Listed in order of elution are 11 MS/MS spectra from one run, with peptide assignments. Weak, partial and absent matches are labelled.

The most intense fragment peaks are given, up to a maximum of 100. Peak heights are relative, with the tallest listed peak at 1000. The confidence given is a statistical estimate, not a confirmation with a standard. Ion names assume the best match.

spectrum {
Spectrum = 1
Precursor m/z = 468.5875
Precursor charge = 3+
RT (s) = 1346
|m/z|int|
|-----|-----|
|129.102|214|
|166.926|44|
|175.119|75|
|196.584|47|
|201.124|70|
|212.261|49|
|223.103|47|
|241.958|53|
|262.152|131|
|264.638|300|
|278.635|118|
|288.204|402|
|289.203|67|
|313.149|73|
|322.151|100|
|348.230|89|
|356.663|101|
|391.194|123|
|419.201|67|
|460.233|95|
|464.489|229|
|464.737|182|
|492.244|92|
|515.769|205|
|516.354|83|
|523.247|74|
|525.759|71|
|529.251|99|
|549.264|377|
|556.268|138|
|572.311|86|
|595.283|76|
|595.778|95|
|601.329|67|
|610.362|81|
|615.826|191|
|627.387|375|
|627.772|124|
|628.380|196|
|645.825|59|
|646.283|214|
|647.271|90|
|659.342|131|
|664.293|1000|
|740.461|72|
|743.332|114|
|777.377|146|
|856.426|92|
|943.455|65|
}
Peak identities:
175.119,y(1)
262.152,y(2)
391.194,y(3)
492.244,y(4)
549.264,y(5)
664.293,y(6)
777.377,y(7)
627.387,b(6)
740.461,b(7)
646.283,y(6)-H2O
647.271,y(6)-NH3
610.362,b(6)-NH3
201.124,internal-LS
Top candidate: LKLSGQIN[Deamidated]GTESR
How sure: 0.99
Precursor neutral mass: 1402.741 Da | Order not shown by the fragments: L1-Q6

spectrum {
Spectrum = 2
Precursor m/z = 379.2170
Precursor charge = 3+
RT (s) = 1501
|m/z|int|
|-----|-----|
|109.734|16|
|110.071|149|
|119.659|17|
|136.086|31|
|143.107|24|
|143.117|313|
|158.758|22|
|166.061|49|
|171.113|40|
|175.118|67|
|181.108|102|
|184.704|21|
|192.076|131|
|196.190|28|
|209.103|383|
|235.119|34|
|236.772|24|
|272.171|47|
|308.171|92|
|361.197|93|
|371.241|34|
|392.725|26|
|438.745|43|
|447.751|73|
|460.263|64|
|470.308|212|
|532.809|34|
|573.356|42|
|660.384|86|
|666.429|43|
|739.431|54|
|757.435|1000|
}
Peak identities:
175.118,y(1)
361.197,y(2)
460.263,y(3)
573.356,y(4)
660.384,y(5)
757.435,y(6)
447.751,y(7)^2
532.809,y(9)^2
171.113,b(2)
739.431,y(6)-H2O
438.745,y(7)-H2O^2
143.117,a(2)
181.108,internal-AH-CO
209.103,internal-AH
235.119,internal-HP
308.171,internal-VAH
110.071,H immonium
Top candidate: AVAHPSIVWR
How sure: 0.99
Precursor neutral mass: 1134.629 Da | Order not shown by the fragments: none

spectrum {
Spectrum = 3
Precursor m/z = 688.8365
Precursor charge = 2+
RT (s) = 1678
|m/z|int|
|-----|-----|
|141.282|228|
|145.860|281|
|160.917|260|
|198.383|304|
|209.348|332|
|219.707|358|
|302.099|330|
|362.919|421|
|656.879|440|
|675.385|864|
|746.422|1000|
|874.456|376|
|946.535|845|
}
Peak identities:
675.385,y(7)
746.422,y(8)
946.535,y(10)
302.099,b(3)
Top candidate: DEGESLASGTALAR
How sure: 0.90
Precursor neutral mass: 1375.658 Da | Order not shown by the fragments: D1-G3, S5-L6, S8-R14

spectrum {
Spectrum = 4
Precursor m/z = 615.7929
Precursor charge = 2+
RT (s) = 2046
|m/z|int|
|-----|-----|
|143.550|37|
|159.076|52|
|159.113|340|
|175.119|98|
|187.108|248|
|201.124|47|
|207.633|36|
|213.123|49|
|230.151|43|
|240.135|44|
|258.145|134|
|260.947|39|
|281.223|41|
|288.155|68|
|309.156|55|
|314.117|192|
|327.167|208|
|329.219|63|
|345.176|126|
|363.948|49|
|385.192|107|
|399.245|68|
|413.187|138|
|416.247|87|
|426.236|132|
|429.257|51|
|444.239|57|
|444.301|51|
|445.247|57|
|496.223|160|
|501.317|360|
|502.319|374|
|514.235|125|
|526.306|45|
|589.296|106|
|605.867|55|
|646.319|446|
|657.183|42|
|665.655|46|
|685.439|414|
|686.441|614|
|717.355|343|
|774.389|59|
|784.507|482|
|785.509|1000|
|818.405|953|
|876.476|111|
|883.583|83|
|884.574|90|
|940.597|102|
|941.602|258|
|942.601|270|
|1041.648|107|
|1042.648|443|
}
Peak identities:
175.119,y(1)
589.296,y(5)
646.319,y(6)
717.355,y(7)
818.405,y(8)
314.117,b(3)
413.187,b(4)
514.235,b(5)
496.223,b(5)-H2O
385.192,a(4)
Top candidate: C[Pyro-carbamidomethyl]VAVTAGGELDR
How sure: 0.70
Alternatives: another sequence or form, probability 0.30
Precursor neutral mass: 1229.571 Da

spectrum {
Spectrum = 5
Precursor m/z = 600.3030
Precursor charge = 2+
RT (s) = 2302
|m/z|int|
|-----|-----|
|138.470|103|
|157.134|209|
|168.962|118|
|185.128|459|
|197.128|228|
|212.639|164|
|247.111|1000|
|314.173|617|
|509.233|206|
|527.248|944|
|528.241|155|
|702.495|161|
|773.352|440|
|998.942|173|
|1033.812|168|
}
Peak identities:
247.111,y(2)
773.352,y(8)
185.128,b(2)
314.173,b(3)
157.134,a(2)
197.128,internal-PV
527.248,internal-PVASGD
Top candidate: ALEIPVASGDPM
How sure: 0.85
Alternatives: another sequence or form, probability 0.15
Precursor neutral mass: 1198.591 Da | Order not shown by the fragments: A1-L2, P5-D10, P11-M12

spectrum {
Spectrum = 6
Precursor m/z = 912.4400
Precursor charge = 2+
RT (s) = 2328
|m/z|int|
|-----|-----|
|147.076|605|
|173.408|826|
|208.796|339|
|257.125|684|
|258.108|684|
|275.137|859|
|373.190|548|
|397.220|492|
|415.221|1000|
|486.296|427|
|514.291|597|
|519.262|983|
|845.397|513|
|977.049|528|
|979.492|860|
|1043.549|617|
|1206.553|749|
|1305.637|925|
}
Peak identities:
147.076,y(1)
275.137,y(2)
519.262,y(4)
979.492,y(8)
415.221,b(4)
514.291,b(5)
845.397,b(8)
1206.553,b(11)
1305.637,b(12)
257.125,y(2)-H2O
258.108,y(2)-NH3
486.296,a(5)
373.190,internal-MLQ
Top candidate: ATELVESDPTYVMLQQ
How sure: 0.90
Precursor neutral mass: 1822.865 Da | Order not shown by the fragments: A1-L4, E6-D8, P9-Y11, M13-L14

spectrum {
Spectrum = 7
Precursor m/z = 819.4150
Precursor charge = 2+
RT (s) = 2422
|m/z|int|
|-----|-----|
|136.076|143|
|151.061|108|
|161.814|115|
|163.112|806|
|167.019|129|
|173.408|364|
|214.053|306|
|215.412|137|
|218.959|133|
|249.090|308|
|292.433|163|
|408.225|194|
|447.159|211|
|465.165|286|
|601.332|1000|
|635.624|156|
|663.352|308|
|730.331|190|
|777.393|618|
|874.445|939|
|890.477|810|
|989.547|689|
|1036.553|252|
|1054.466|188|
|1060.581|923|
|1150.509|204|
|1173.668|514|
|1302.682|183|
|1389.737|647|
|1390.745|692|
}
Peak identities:
663.352,y(5)
777.393,y(6)
890.477,y(7)
989.547,y(8)
1060.581,y(9)
1173.668,y(10)
1389.737,y(12)
249.090,b(2)
465.165,b(4)
447.159,b(4)-H2O
1390.745,y(12)+i
Top candidate: TM[Oxidation]SELAVLNANW[Dioxidation]LK
How sure: 0.85
Alternatives: another sequence or form, probability 0.15
Precursor neutral mass: 1636.815 Da | Order not shown by the fragments: T1-M2, S3-E4, A10-K14

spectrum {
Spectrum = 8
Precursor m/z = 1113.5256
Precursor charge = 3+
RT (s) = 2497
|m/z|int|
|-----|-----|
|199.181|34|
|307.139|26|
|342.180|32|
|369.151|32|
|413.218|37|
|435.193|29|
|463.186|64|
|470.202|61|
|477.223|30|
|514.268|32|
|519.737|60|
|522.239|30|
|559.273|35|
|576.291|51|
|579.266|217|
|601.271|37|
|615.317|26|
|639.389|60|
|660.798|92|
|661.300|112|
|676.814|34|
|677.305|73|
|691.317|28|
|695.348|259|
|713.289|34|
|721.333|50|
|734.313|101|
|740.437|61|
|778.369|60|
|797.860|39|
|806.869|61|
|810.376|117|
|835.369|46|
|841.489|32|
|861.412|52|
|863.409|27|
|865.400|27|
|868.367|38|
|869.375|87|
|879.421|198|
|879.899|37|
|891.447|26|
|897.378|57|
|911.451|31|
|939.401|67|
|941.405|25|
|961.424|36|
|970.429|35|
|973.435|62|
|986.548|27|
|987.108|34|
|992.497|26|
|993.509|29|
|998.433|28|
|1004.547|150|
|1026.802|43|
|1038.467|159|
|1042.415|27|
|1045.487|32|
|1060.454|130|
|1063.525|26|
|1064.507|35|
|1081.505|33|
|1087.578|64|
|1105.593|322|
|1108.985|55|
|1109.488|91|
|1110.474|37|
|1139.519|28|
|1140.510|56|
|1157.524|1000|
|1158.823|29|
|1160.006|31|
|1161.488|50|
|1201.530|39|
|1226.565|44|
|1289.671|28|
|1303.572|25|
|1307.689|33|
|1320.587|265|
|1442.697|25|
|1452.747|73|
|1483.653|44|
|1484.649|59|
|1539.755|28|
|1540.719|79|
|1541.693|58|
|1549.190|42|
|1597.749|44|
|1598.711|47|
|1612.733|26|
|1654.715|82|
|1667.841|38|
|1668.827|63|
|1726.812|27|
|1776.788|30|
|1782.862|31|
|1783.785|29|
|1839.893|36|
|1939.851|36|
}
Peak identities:
1157.524,y(10)
579.266,y(10)^2
1139.519,y(10)-H2O
1042.415,b(10)-NH3
1140.510,b(11)-H2O
Top candidate: IGPM[Oxidation]AWGSQN[Deamidated]VVFLGEDLLHSSDYSDRTAR
How sure: 0.30
Alternatives: IGPM[Oxidation]AWGSQ[Deamidated]NVVFLGEDLLHSSDYSDRTAR, probability 0.10; another sequence or form, probability 0.60
Precursor neutral mass: 3337.555 Da

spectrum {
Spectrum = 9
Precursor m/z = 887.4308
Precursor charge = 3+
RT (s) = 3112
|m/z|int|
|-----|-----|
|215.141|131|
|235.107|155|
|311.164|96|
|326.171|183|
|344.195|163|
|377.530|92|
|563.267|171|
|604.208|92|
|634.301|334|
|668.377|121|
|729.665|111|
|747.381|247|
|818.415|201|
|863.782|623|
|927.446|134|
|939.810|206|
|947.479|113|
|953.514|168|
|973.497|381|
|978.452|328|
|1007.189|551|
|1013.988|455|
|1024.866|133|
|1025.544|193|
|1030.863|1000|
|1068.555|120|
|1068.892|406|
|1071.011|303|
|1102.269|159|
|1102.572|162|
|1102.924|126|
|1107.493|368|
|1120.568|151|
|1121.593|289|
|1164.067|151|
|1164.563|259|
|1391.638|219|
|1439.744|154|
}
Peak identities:
563.267,y(4)
634.301,y(5)
747.381,y(6)
818.415,y(7)
978.452,y(8)
1107.493,y(9)
1391.638,y(13)
668.377,b(6)
953.514,b(9)
1121.593,b(11)
1439.744,b(15)
Top candidate: WPTIAVIDGPAFGGGLEC[Carbamidomethyl]ALAC[Carbamidomethyl]DLR picked at isotope +1
How sure: 0.85
Alternatives: another sequence or form, probability 0.15
Precursor neutral mass: 2659.271 Da (M+1 peak) | Order not shown by the fragments: W1-V6, I7-G9, P10-A11, C22-R25

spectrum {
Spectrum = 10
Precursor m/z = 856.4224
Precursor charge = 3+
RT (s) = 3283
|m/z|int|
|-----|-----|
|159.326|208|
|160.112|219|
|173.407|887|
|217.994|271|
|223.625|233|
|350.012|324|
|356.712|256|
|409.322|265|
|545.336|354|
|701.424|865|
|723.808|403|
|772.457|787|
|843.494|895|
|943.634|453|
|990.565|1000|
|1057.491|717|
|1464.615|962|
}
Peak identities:
545.336,y(5)
701.424,y(7)
772.457,y(8)
843.494,y(9)
990.565,y(10)
1057.491,b(12)
1464.615,b(15)
Top candidate: N[Deamidated]GADGLN[Deamidated]AATGIYEDLFAAGVIDAVK
How sure: 0.75
Alternatives: another sequence or form, probability 0.25
Precursor neutral mass: 2566.245 Da

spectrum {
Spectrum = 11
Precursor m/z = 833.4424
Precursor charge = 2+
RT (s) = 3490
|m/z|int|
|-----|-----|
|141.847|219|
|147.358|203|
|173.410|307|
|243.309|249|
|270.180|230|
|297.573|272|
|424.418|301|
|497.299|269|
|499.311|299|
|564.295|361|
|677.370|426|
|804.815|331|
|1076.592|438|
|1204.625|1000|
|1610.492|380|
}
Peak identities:
270.180,b(3)
564.295,b(5)
677.370,b(6)
1204.625,b(11)
Top candidate: IGVMYLGELVELATAS
How sure: 0.80
Alternatives: another sequence or form, probability 0.20
Precursor neutral mass: 1664.870 Da

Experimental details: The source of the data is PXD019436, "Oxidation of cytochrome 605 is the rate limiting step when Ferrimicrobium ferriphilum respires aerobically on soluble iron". The sample was sourced from Ferrimicrobium acidiphilum DSM 19497. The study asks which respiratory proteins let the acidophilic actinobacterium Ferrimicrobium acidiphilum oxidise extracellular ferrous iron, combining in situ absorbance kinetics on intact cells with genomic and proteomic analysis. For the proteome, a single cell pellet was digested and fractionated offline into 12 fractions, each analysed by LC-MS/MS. Sample conditions: strain: DSM 19497; material: cells. Cleaved with trypsin. Note that the data were acquired on Orbitrap Fusion with HCD fragmentation.